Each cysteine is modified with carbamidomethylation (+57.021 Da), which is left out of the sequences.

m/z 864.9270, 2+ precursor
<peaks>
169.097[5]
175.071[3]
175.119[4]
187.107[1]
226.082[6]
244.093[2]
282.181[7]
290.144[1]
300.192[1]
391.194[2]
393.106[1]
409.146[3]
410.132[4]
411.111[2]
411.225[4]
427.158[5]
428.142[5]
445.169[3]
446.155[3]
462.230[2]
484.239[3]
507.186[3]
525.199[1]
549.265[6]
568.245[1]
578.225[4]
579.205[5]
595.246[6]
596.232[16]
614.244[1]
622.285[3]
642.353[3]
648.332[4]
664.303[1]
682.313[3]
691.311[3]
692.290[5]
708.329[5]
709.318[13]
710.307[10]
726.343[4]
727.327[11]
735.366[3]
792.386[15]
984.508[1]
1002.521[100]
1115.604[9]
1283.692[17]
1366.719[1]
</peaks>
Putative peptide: ENN[Deamidated]SPALPIGSVSATDR
Confidence: likely, 75%
Competing matches: ENNSPALPIGSVSATDR isolated at M+1 [long shot, 25%]
Deamidation and a 13C precursor both add about 1 Da.
Source protein: Protocadherin beta-7 (PCDHB7, Q9Y5E2)
Protein positions: 462-478
Species: Homo sapiens
Ions assigned for the leading candidate: internal-PA = 169.097; y1 = 175.119; internal-SV = 187.107; b2-H2O = 226.082; b2 = 244.093; internal-PAL = 282.181; y2 = 290.144; y3 = 391.194; b4-H2O = 428.142; b4 = 446.155; y4 = 462.230; b5-H2O = 525.199; y5 = 549.265; b6-H2O = 596.232; b6 = 614.244; y13++ = 642.353; y6 = 648.332; b7-H2O = 709.318; b7-NH3 = 710.307; b7 = 727.327; y7 = 735.366; y8 = 792.386; y10-H2O = 984.508; y10 = 1002.521; y11 = 1115.604; y13 = 1283.692

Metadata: The sample was sourced from Homo sapiens. Cleavage enzyme: trypsin. Fragmentation | HCD.